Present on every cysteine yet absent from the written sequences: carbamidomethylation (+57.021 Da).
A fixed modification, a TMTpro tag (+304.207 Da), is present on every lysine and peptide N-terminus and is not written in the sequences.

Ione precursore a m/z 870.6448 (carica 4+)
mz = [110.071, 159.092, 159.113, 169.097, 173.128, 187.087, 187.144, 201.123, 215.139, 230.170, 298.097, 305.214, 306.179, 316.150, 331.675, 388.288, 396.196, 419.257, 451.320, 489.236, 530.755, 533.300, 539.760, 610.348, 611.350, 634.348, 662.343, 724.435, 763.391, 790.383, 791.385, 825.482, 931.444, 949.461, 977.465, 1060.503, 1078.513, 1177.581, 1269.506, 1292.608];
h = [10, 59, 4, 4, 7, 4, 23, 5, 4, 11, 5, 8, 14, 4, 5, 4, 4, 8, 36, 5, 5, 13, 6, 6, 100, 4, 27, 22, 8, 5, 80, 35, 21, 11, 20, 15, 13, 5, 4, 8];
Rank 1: NNEEWTVDSCTECHCQNSVTICK 0.99
Mods: only the fixed ones; Chemical formula: C129[13C]14H225N37[15N]4O51S4; Calculated mass: 3478.5507 Da; Precursor error: -0.2 ppm; Intensity explained: 85%; Residues the ladder does not order: S9-V19
Ion assignments: {"immonium H": 110.071, "immonium W": 159.092, "internal-TV-CO": 173.128, "internal-TI-CO": 187.144, "internal-TV": 201.123, "internal-TI": 215.139, "internal-CH": 298.097, "intact tag": 305.214, "y2++": 306.179, "internal-TVD": 316.150, "b1": 419.257, "y1": 451.320, "b2": 533.300, "y2": 611.350, "a3": 634.348, "b3": 662.343, "y3": 724.435, "a4": 763.391, "b4": 791.385, "y4": 825.482, "b5": 977.465, "b6-H2O": 1060.503, "b6": 1078.513, "b7": 1177.581, "b18-H2O++": 1269.506, "b8": 1292.608}

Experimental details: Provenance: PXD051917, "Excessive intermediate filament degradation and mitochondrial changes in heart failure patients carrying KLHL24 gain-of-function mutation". Sample: Homo sapiens. The proteins were cleaved with trypsin. Acquired on Orbitrap Exploris 480 with HCD.